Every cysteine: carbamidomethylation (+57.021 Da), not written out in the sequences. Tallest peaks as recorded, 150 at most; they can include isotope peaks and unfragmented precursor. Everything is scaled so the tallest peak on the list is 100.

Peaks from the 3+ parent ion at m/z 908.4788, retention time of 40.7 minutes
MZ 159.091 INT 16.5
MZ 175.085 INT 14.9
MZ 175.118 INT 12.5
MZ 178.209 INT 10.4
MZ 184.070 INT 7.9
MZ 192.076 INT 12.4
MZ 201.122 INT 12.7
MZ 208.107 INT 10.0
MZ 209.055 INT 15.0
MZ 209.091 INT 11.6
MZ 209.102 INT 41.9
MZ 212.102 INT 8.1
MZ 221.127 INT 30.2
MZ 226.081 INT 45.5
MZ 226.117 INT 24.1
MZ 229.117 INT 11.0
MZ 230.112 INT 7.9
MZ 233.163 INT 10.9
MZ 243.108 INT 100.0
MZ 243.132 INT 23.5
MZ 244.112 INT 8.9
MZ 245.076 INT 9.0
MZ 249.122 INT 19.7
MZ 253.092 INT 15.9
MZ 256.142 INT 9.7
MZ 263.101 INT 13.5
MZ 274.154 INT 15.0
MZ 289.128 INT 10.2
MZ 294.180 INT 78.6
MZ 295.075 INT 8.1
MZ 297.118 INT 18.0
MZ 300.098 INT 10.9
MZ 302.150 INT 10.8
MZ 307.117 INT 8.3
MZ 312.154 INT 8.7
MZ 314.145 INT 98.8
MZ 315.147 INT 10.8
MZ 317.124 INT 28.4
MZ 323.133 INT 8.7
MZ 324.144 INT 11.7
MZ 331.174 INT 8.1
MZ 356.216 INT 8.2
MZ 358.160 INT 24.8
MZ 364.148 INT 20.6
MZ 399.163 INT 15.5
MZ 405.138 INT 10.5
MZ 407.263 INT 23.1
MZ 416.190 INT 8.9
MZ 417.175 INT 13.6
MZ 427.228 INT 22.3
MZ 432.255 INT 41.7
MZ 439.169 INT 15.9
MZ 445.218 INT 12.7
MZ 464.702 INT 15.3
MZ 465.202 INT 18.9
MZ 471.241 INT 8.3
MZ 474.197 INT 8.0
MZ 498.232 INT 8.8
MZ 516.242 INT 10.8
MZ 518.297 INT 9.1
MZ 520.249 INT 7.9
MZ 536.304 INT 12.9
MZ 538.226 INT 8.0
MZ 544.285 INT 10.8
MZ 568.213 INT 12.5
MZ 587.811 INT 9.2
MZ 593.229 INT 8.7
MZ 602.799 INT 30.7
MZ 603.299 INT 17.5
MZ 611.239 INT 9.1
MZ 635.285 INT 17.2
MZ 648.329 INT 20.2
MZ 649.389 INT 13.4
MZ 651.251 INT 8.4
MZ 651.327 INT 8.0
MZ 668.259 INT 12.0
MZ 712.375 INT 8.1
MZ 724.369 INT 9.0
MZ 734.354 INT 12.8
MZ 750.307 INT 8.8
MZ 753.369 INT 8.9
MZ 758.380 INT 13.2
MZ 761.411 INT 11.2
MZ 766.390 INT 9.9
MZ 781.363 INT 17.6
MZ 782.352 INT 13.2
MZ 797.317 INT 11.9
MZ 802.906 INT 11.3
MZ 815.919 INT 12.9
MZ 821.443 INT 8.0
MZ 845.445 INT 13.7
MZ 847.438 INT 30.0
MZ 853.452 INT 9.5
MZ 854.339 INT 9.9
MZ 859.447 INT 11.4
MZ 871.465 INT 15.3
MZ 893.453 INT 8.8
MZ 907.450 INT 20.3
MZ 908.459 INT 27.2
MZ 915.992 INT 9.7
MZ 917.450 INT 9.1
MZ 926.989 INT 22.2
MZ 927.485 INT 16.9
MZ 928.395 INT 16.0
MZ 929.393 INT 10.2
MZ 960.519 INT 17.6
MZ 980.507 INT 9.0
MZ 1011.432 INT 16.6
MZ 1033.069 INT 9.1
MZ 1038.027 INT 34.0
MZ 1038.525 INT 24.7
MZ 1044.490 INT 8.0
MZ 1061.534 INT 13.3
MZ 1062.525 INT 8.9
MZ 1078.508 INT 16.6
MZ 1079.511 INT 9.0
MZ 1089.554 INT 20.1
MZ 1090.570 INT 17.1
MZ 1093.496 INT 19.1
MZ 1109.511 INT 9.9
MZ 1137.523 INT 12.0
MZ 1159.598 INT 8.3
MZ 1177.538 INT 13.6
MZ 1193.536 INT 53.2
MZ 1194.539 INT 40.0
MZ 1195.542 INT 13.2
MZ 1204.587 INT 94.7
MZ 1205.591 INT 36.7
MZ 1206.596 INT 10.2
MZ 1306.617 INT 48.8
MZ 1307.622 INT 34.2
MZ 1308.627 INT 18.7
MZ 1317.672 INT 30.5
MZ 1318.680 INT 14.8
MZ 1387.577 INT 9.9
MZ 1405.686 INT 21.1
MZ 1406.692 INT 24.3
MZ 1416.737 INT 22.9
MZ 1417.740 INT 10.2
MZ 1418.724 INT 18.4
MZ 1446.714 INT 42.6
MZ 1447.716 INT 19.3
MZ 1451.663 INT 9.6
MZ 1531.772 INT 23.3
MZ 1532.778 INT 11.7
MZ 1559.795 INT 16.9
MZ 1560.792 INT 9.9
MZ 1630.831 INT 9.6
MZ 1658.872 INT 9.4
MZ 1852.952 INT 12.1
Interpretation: KNW(+15.99)VDVIPHREDVLLEDIEIFK, medium, 75%
Observed mass: 2722.415 Da
Assigned peaks: 159.091 -> Imm-W | 226.117 -> b2-NH3+ | 294.180 -> y2+ | 407.263 -> y3+ | 427.228 -> b7-H2O++ | 445.218 -> b3+ | 518.297 -> y4-H2O+ | 536.304 -> y4+ | 544.285 -> b4+ | 649.389 -> y5+ | 753.369 -> b12++ | 758.380 -> b6+ | 802.906 -> b13++ | 853.452 -> b7-H2O+ | 859.447 -> b14++ | 871.465 -> b7+ | 893.453 -> y7+ | 915.992 -> b15++ | 926.989 -> y15++ | 927.485 -> y15++ iso1 | 980.507 -> b16++ | 1033.069 -> y17++ | 1038.027 -> b17++ | 1038.525 -> b17++ iso1

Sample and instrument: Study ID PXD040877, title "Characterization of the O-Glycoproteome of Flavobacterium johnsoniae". Sample source (organism): Flavobacterium johnsoniae UW101. Conditions of this sample: strain: UW101; material: soluble fraction; extract: SDS-PAGE gel bands, trypsin digest. Protease for the digest: trypsin. Run on Orbitrap Fusion Lumos.